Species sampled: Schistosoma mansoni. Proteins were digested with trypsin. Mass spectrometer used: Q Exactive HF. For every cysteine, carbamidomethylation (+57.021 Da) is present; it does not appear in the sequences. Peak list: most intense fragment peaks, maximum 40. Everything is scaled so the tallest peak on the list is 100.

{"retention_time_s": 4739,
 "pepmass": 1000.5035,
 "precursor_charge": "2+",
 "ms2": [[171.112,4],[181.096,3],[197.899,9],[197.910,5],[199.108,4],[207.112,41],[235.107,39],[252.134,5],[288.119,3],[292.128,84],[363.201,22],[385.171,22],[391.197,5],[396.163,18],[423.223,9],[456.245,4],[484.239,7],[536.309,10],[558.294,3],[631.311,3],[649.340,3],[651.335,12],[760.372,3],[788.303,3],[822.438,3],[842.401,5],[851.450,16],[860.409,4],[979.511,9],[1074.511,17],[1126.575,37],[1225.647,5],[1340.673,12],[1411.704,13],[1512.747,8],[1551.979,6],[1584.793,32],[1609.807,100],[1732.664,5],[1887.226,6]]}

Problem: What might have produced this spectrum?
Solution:
1. AYGVPTADVFQTVDLFEK: 99%

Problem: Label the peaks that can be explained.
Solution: 423.22: y3, 536.31: y4, 651.34: y5, 851.45: y7, 979.51: y8, 1126.58: y9, 1225.65: y10, 1340.67: y11, 1411.70: y12, 1512.75: y13, 1609.81: y14, 235.11: b2, 292.13: b3, 391.20: b4, 207.11: a2, 363.20: a4, 171.11: int. PT-CO, 181.10: int. PT-H2O, 199.11: int. PT, 288.12: int. TAD, 385.17: int. PTAD, 484.24: int. PTADV, 631.31: int. PTADVF

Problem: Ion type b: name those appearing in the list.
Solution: b2, b3 and b4.

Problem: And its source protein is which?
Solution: Transgelin (A0A913KVP0), residues 96 to 113 (other genes whose proteins hold it: 2).

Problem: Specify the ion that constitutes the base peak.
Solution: The signal at m/z 1609.807 corresponds to y14, namely the last 14 residues (PTADVFQTVDLFEK), charge 1+.

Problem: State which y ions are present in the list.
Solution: y3, y4, y5, y7, y8, y9, y10, y11, y12, y13 and y14.